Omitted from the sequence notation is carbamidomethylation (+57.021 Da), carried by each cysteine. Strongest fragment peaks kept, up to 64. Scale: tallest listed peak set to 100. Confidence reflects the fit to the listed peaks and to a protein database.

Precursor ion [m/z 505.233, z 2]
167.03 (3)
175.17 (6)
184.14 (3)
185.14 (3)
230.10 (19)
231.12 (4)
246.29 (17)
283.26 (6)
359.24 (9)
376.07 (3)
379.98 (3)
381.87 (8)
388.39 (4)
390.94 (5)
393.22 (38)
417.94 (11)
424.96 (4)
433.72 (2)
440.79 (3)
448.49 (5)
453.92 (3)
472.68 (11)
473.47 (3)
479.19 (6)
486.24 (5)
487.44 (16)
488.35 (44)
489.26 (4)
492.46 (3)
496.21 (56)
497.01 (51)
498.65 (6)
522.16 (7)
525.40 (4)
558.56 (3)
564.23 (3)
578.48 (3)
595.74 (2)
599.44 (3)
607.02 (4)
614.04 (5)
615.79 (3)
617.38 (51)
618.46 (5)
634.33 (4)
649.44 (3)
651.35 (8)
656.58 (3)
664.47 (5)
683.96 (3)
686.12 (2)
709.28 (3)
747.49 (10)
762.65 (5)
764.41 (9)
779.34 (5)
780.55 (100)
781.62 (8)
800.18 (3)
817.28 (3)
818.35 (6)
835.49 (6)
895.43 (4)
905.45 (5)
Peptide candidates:
  NDYEELAR: confident
Elemental formula: C42H64N12O17 | Calculated mass: 1008.4512 Da | Share of listed intensity explained: 64% | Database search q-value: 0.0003
Fragment ions:
- 175.17: y1
- 230.10: b2
- 246.29: y2
- 359.24: y3
- 376.07: b3-NH3
- 393.22: b3
- 488.35: y4
- 489.26: y4+i
- 496.21: precursor-H2O²⁺
- 522.16: b4
- 599.44: y5-H2O
- 617.38: y5
- 618.46: y5+i
- 634.33: b5-NH3
- 651.35: b5
- 747.49: b6-NH3
- 764.41: b6
- 780.55: y6
- 781.62: y6+i
- 818.35: b7-NH3
- 835.49: b7
- 895.43: y7

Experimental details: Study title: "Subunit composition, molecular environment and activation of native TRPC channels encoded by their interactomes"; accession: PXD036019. The study covers Mus musculus and Rattus norvegicus. The digesting enzyme was trypsin. Low-resolution MS/MS; allow 0.5 m/z on fragment masses.